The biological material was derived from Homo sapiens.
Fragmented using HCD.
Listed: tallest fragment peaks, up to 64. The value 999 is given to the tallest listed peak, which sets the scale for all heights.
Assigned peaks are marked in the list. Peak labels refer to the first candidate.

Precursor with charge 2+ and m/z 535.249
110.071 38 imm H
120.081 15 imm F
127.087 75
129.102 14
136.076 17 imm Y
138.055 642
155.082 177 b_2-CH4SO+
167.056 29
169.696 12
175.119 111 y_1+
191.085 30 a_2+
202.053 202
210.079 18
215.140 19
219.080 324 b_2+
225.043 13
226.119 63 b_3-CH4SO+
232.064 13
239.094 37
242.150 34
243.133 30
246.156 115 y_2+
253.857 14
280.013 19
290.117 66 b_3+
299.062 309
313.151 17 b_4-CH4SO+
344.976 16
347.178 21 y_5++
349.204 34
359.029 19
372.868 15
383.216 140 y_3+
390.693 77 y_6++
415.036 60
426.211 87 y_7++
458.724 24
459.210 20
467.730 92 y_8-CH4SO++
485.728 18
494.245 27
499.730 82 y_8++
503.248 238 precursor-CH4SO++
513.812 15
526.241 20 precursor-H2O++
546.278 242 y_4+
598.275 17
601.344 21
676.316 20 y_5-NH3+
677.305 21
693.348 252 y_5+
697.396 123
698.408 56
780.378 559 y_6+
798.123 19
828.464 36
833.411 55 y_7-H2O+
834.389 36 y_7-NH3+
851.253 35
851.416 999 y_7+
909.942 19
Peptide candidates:
- AM(ox)ASFYHAR | 0.99
Elemental formula: C47H68N14O13S | Calculated mass: 1068.4811 Da | Explained intensity: 65% | Bonds covered: 8 of 8 | Residues the ladder does not order: none